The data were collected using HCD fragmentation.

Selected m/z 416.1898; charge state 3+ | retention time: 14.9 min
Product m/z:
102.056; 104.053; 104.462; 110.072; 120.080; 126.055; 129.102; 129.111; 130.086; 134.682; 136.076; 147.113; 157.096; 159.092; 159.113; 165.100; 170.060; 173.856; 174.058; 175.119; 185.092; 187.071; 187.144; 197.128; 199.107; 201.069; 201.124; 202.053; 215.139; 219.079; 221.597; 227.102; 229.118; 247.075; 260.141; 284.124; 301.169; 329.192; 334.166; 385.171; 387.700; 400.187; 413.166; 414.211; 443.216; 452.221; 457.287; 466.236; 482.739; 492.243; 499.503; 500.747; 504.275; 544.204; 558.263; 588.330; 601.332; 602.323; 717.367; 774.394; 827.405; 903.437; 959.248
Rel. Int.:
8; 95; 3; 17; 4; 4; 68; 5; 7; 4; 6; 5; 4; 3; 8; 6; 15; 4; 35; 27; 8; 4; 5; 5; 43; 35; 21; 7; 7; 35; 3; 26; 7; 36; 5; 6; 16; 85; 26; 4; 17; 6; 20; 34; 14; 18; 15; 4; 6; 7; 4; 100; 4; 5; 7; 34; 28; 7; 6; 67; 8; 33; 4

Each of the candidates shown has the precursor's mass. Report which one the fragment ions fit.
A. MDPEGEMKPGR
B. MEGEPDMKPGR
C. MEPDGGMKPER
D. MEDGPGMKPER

The answer is A.

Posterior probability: 99%
Identified fragments: 102.06: immonium E, 104.05: immonium M, 165.10: y3^2, 175.12: y1, 187.07: internal-EG, 199.11: internal-PE-CO, 219.08: a2, 227.10: internal-PE, 247.08: b2, 260.14: internal-MK, 284.12: internal-PEG, 329.19: y3, 334.17: y9^3, 387.70: y7^2, 413.17: internal-PEGE, 443.22: y8-H2O^2, 452.22: y8^2, 457.29: y4, 500.75: y9^2, 544.20: internal-PEGEM, 558.26: y10^2, 588.33: y5, 717.37: y6, 774.39: y7, 903.44: y8